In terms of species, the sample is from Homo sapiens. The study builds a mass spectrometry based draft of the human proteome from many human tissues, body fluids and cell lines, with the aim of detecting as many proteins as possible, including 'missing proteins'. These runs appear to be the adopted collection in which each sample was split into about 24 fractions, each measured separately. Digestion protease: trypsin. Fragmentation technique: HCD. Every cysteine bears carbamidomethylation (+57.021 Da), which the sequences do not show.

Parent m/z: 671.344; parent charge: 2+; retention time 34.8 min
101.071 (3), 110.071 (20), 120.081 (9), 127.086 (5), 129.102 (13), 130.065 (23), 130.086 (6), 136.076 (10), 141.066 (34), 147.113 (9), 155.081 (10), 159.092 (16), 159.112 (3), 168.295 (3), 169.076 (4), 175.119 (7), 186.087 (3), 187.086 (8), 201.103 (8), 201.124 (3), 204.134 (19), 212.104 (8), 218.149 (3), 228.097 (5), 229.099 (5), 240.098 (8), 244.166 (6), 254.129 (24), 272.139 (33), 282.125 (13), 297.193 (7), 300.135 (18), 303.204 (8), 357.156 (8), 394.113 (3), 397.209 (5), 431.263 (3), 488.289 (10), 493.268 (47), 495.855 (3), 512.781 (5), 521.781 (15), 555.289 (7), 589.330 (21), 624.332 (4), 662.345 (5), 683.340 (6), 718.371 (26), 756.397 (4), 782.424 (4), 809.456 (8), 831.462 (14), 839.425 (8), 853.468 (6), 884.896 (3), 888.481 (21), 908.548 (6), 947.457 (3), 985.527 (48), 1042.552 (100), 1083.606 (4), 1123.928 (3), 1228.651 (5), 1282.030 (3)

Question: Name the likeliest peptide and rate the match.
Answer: (+42.01)-AWGPGLETGQVGK (0.99)

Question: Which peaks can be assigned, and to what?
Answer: 101.07: immonium Q; 127.09: internal-GP-CO; 129.10: y1-H2O+; 130.09: y1-NH3+; 147.11: y1+; 155.08: internal-GP; 159.09: immonium W; 186.09: internal-GQ; 204.13: y2+; 212.10: internal-GPG; 272.14: a2+; 282.13: b2-H2O+; 300.14: b2+; 303.20: y3+; 357.16: b3+; 397.21: internal-PGLE; 431.26: y4+; 488.29: y5+; 493.27: y10++; 512.78: y11-H2O++; 521.78: y11++; 589.33: y6+; 662.35: precursor-H2O++; 718.37: y7+; 831.46: y8+; 888.48: y9+; 985.53: y10+; 1042.55: y11+; 1228.65: y12+